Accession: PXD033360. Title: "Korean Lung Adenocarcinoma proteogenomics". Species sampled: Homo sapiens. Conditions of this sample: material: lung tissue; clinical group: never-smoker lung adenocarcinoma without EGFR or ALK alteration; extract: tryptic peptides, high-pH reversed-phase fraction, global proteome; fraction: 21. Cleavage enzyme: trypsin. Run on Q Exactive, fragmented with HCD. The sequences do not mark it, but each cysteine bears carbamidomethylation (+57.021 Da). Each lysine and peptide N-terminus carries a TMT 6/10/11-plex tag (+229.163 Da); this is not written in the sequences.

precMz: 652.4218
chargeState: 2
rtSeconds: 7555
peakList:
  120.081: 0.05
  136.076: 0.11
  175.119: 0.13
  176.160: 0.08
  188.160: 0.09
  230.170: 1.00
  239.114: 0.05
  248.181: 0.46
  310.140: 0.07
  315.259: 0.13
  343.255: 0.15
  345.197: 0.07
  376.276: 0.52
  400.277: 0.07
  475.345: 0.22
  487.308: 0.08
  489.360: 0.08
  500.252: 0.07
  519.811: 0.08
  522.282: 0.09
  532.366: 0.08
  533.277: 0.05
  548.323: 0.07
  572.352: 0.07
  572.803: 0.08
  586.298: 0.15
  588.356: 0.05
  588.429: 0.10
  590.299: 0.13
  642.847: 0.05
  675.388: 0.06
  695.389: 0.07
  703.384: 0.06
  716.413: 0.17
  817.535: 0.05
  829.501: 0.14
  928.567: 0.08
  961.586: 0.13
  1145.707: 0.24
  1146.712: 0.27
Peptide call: LGSTQIVK
Est. probability: 0.99
Mods: only the fixed ones; Molecular formula: C53[13C]8H108N12[15N]2O16; Monoisotopic mass: 1302.8277 Da; Backbone bonds with an ion: 7 of 7; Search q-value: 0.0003; Source protein: BPI fold-containing family B member 1 (BPIFB1, Q8TDL5); Residues: 332-339; Taxon: Homo sapiens; Measured neutral mass: 1302.829 Da; Order not fixed by the main ion series: none
Assigned peaks: 376.276 y1; 475.345 y2; 588.429 y3; 817.535 y5; 961.586 y7; 343.255 b1; 400.277 b2; 487.308 b3; 588.356 b4; 716.413 b5; 829.501 b6; 928.567 b7; 315.259 a1; 230.170 tag ion